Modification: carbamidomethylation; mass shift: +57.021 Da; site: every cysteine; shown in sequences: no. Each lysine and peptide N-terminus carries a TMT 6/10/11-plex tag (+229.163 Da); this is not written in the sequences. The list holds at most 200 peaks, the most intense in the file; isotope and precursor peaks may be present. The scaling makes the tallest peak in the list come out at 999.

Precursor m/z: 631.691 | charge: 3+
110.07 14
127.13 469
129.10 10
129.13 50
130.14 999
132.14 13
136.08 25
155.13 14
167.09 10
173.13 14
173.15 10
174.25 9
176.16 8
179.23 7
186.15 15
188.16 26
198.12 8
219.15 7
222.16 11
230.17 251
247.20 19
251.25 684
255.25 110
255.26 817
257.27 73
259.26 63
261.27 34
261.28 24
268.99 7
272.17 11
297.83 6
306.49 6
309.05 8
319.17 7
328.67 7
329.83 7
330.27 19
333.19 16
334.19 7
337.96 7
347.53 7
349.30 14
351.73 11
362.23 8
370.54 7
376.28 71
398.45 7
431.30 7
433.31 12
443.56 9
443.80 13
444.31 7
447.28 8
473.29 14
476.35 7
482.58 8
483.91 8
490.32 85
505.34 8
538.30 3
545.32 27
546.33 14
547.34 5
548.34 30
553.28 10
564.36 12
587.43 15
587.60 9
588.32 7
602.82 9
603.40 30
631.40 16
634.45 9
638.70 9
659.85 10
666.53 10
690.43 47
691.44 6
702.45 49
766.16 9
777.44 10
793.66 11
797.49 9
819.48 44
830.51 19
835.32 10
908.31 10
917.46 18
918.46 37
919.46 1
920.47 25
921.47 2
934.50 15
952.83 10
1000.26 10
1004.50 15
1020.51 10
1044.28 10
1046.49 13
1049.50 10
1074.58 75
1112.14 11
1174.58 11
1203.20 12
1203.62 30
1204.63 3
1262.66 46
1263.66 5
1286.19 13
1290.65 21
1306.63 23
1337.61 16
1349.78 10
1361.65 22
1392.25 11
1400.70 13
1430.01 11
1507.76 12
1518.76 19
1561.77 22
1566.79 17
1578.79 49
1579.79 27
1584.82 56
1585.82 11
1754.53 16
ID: KDQEDESLNK (confident, 99%)
PTMs: only the fixed ones
Formula: C72[13C]12H140N17[15N]3O28
Matched intensity: 44%
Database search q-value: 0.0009
Protein match: Rho GDP-dissociation inhibitor 3 (MGAL_10B057277, A0A8B6CJ27)
Residues: 37-46
Neutral mass: 1892.051 Da
Order taken from the database: none
Interpreted peaks: 376.28: y1, 490.32: y2, 603.40: y3, 690.43: y4, 819.48: y5, 934.50: y6, 1306.63: y9, 587.43: b1, 702.45: b2, 351.73: b2++, 830.51: b3, 1074.58: b5, 1203.62: b6, 1290.65: b7, 473.29: y2-NH3, 1174.58: y8-NH3, 1262.66: a7, 230.17: tag ion, 127.13: reporter ion, 129.13: reporter ion, 130.14: reporter ion, 691.44: y4 isotope, 1204.63: b6 isotope, 1263.66: a7 isotope

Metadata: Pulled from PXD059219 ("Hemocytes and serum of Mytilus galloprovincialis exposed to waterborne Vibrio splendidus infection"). Origin (species): Mytilus galloprovincialis. Sample conditions: run type: fraction series; material: hemocytes; tmt mix: 5 control and 5 Vibrio splendidus infected pools; fraction: high pH fraction 4. The digesting enzyme was trypsin. Instrument: LTQ Orbitrap Elite.